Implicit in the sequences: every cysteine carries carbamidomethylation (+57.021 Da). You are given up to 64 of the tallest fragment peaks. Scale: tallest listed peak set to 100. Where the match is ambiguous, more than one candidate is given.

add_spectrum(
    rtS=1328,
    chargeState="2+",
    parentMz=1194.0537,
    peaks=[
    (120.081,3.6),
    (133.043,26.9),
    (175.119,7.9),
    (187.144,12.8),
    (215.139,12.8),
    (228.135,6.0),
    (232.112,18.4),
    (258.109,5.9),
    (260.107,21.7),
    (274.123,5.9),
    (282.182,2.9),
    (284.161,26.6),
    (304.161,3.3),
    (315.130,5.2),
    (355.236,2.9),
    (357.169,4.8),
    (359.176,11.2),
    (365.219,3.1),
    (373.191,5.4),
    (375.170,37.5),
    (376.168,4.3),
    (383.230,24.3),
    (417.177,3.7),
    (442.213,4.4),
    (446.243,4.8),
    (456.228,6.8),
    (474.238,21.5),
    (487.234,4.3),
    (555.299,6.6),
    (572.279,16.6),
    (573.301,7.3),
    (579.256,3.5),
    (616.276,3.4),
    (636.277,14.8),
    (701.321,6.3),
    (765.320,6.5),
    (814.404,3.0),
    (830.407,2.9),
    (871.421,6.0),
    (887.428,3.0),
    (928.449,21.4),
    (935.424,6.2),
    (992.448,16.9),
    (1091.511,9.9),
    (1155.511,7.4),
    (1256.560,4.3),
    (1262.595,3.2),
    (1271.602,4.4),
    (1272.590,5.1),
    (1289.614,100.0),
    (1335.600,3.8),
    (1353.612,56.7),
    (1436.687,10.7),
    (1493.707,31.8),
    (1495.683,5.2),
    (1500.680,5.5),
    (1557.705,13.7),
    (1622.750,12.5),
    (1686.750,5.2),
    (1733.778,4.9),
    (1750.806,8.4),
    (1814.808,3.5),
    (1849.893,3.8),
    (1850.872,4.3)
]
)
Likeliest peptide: TLCVVQEGFPTYGGLEGGAM[Oxidation]ER (high, 99%)
Modified residues: oxidation on M20
Monoisotopic mass: 2386.0933 Da
Error: -0.2 ppm
Share of listed intensity explained: 78%
Backbone bonds with an ion: 17 of 21
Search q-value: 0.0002
Stretches of unproven order: T1-L2, G14-L15, G18-M20
Peak labels:
175.12 y1
304.16 y2
579.26 y5
636.28 y6
765.32 y7
935.42 y9
992.45 y10
1155.51 y11
1256.56 y12
1353.61 y13
1500.68 y14
1557.71 y15
1686.75 y16
1814.81 y17
215.14 b2
375.17 b3
474.24 b4
573.30 b5
830.41 b7
887.43 b8
572.28 y6-CH4SO
701.32 y7-CH4SO
814.40 y8-CH4SO
871.42 y9-CH4SO
928.45 y10-CH4SO
1091.51 y11-CH4SO
1289.61 y13-CH4SO
1335.60 y13-H2O
1436.69 y14-CH4SO
1493.71 y15-CH4SO
1622.75 y16-CH4SO
1750.81 y17-CH4SO
456.23 b4-H2O
555.30 b5-H2O
187.14 a2
446.24 a4
228.14 internal-GGL
315.13 internal-QEG
359.18 internal-CVV
373.19 internal-LCV
487.23 internal-CVVQ
120.08 immonium F
133.04 immonium C(cam)

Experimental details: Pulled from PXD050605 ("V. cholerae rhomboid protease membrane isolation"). organism=Vibrio cholerae O1 biovar El Tor str. N16961. Recorded for this sample: strain: N16961; material: membrane fraction; fraction: gel band 10. Enzymatic digestion was performed using trypsin. The instrument was Orbitrap Fusion Lumos.